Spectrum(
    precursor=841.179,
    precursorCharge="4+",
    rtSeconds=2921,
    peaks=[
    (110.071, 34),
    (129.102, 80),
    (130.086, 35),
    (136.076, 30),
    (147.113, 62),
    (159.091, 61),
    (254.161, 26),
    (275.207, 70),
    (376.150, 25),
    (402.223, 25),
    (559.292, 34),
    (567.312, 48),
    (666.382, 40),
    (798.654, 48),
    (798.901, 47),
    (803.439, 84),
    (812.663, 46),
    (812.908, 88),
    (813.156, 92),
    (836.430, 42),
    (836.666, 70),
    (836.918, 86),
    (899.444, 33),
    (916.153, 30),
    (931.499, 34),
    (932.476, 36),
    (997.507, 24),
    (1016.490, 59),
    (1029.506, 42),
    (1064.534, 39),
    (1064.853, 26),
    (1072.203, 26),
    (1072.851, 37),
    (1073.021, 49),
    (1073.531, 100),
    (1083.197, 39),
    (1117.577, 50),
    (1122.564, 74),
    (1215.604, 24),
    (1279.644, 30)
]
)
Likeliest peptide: LGGGSEDAKEIMQHRFFAGIVWQHVYEKK via the M+1 peak
How sure: probable
Calculated mass: 3359.6874 Da
Bond coverage: 10 of 28
Protein: RAC-alpha serine/threonine-protein kinase (AKT1, P31749)
Position in protein: 392-420
Protein's organism: Homo sapiens
Identified fragments: H immonium 110.071; y1-18 129.102; y1-17 130.086; Y immonium 136.076; y1 147.113; W immonium 159.091; y2 275.207; y6^2 402.223; y8^2 559.292; y4 567.312; y5 666.382; y6 803.439; prec-18^4 836.430; prec-17^4 836.666; prec-17^4 13C 836.918; y7 931.499; b19^2 1016.490; b27^3 1029.506; b28^3 1072.203; b20^2 1073.021; b20^2 13C 1073.531; y28^3 1083.197; y8 1117.577; b21^2 1122.564; b22^2 1215.604

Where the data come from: Sample from Homo sapiens. The protease here was trypsin. Fragmentation mode: HCD.